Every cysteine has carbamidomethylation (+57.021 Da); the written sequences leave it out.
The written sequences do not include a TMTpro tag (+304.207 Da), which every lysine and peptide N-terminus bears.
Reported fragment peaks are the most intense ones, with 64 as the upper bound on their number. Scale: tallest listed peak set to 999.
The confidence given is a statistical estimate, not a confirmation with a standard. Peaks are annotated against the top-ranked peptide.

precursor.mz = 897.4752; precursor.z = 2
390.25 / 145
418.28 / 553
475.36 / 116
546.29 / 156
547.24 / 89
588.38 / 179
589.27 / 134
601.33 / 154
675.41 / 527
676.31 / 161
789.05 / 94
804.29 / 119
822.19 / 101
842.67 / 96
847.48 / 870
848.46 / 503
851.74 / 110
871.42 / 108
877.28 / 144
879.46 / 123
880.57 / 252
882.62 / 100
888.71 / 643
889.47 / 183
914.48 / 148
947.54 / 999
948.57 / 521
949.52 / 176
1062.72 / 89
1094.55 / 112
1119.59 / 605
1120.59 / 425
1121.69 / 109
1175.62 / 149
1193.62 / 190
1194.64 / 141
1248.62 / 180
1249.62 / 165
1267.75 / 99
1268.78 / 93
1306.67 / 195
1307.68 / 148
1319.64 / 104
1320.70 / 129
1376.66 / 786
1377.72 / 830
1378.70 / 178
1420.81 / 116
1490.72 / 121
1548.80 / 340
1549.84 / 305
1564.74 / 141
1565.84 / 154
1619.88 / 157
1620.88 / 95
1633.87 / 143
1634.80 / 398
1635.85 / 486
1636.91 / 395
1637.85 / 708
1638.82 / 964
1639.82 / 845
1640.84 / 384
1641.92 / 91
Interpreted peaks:
390.25: a1
418.28: b1
475.36: b2
546.29: b3
601.33: y5
675.41: b4
676.31: b4 13C
847.48: b6
848.46: b6 13C
888.71: precursor-H2O(2+)
947.54: y8
948.57: y8 13C
1094.55: b8
1119.59: y10
1120.59: y10 13C
1175.62: b9-H2O
1193.62: b9
1194.64: b9 13C
1248.62: y11
1249.62: y11 13C
1306.67: b10
1307.68: b10 13C
1319.64: y12
1376.66: y13
1377.72: y13 13C
1548.80: b12
1549.84: b12 13C
1619.88: b13
1620.88: b13 13C
Proposed peptides:
1. LGAEGDCSVLLEAR | high
Elemental formula: C69[13C]7H129N19[15N]2O26S
Calculated monoisotopic mass: 1792.9314 Da
Error: +2.5 ppm
Intensity explained: 57%
Bond coverage: 10 of 13
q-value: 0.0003
Protein's organism: Homo sapiens
Measured neutral mass: 1792.936 Da
Stretches of unproven order: G5-D6, C7-S8, L11-E12

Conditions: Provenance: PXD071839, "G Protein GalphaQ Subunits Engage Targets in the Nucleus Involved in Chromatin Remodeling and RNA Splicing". Taxon: Homo sapiens. Experimental condition: strain: HEK293A; material: cells; extract: streptavidin pulldown of biotinylated proteins; multiplexed conditions: Galphaq(Q209L)-TurboID, Galphaq(wild type)-TurboID, TurboID-CaaX control. Proteolysis: trypsin. Tandem mass spectra were obtained on Orbitrap Fusion by means of CID fragmentation. Low-resolution MS/MS; allow 0.5 m/z on fragment masses.